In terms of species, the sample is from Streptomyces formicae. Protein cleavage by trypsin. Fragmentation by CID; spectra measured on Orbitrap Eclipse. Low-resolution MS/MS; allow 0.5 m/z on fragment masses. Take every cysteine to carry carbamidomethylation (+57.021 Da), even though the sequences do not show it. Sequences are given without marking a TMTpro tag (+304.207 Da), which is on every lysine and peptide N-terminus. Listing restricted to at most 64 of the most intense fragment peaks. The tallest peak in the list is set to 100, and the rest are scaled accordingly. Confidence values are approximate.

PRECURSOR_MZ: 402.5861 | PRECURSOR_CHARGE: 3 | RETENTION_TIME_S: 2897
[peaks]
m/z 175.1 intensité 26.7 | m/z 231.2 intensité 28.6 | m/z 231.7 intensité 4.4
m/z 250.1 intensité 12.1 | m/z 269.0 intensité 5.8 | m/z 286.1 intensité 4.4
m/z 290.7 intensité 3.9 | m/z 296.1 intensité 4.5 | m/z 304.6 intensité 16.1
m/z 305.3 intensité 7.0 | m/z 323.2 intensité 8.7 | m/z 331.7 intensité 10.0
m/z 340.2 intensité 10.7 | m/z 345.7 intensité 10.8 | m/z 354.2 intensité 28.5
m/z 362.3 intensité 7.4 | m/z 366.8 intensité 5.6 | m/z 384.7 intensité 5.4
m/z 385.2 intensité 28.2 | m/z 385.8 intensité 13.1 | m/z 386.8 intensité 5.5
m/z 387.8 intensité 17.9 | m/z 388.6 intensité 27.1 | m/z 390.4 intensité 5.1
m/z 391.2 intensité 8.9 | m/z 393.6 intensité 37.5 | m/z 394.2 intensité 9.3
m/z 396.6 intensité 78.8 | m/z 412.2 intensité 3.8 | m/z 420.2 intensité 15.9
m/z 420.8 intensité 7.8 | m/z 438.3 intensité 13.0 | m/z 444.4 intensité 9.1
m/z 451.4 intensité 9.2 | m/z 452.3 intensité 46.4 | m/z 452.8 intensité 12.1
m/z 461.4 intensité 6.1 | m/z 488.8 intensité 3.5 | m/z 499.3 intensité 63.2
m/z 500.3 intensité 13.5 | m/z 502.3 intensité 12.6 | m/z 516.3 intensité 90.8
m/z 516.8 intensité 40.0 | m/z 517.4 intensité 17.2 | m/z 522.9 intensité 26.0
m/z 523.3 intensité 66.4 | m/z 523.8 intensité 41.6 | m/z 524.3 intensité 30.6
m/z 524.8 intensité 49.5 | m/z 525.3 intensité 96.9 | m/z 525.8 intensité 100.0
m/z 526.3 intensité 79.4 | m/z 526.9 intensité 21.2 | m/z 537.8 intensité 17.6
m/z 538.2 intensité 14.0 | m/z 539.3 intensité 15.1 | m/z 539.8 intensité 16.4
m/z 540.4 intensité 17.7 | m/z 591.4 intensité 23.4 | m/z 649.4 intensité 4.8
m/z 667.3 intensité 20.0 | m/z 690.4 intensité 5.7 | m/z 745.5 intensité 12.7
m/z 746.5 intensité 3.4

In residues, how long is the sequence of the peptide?
7 residues long.

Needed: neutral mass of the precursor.
1204.736 Da, i.e. (m/z − 1.00728) × 3.

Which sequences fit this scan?
RFVPVQR
Estimated confidence: almost certain

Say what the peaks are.
y1	175.1
b1^2+	231.2
y4^2+	250.1
y2-17	286.1
b3^2+	354.2
y3-17	385.2
precursor-18^3+	396.6
b5^2+	452.3
b1	461.4
y4	499.3
y4 13C	500.3
b6^2+	516.3
b2-17	591.4
b3-17	690.4
y6	745.5
y6 13C	746.5

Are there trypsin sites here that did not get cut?
Missed cleavages: 1; C-terminal to R1.

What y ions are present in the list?
y1, y4 and y6.